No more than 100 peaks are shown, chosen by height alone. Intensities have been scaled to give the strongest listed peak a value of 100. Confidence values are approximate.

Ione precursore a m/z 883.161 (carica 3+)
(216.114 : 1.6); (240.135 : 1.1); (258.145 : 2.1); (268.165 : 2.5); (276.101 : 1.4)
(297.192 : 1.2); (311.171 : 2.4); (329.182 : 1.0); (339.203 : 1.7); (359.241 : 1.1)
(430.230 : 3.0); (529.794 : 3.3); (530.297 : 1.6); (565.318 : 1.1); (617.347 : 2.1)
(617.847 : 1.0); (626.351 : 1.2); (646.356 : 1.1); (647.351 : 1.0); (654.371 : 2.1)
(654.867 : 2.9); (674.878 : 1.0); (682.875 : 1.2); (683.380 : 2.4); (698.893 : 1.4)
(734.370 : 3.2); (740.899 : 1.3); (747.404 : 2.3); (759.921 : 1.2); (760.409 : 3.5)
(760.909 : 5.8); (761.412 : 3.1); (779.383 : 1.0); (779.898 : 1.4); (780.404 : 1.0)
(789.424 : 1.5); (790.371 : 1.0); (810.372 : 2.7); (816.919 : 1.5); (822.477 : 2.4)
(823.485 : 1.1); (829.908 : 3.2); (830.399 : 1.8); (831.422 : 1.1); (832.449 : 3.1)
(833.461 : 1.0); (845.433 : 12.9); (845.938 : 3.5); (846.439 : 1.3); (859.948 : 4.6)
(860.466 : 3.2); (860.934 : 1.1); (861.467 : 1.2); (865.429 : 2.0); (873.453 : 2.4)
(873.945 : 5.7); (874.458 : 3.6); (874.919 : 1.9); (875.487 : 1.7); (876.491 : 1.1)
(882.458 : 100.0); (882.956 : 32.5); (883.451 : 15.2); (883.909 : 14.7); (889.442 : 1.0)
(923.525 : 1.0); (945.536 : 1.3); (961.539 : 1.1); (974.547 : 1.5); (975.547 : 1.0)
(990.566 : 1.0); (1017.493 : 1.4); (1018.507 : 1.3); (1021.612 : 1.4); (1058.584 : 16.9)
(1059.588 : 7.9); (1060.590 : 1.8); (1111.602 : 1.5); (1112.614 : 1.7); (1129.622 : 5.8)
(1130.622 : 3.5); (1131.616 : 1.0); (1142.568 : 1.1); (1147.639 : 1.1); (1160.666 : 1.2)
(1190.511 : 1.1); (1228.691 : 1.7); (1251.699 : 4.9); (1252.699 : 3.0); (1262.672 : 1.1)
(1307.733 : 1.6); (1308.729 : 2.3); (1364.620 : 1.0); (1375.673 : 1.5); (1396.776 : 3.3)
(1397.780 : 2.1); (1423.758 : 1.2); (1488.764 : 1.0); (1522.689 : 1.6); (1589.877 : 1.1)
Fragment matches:
359.241: y3 +AIR
646.356: y6 +TAD
747.404: y7 +T
961.539: y9 +TL
1058.584: y10 +P
529.794: y10(2+)
1129.622: y11 +A
565.318: y11(2+)
1228.691: y12 +V
1396.776: y14 +PA
698.893: y14(2+)
258.145: b2 +(+57.02)-VT
329.182: b3 +A
430.230: b4 +T
1021.612: b10
1251.699: b12 +TE
626.351: b12(2+)
674.878: b13(2+) +P
759.921: b15(2+) +AV
1589.877: b16 +A
1111.602: y11-H2O
1112.614: y11-NH3
240.135: b2-H2O
311.171: b3-H2O
617.347: b12-H2O(2+)
268.165: int(PAV)
297.192: int(PAK)
339.203: int(PAVA)
530.297: y10(2+) isotope
617.847: b12-H2O(2+) isotope
1059.588: y10 isotope
1060.590: y10 2nd isotope
1130.622: y11 isotope
1252.699: b12 isotope
1397.780: y14 isotope
Candidate: (+57.02)-VTATPAKPVVTEPAVAPTLTTADAIR
ID confidence: medium
Could also be: n/a
Neutral mass: 2646.461 Da

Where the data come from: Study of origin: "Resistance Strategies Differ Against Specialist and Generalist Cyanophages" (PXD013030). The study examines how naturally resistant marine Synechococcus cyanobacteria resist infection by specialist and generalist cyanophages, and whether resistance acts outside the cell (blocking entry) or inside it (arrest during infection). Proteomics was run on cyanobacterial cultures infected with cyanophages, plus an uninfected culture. The peptides result from digestion with trypsin. Setup: Q Exactive, HCD.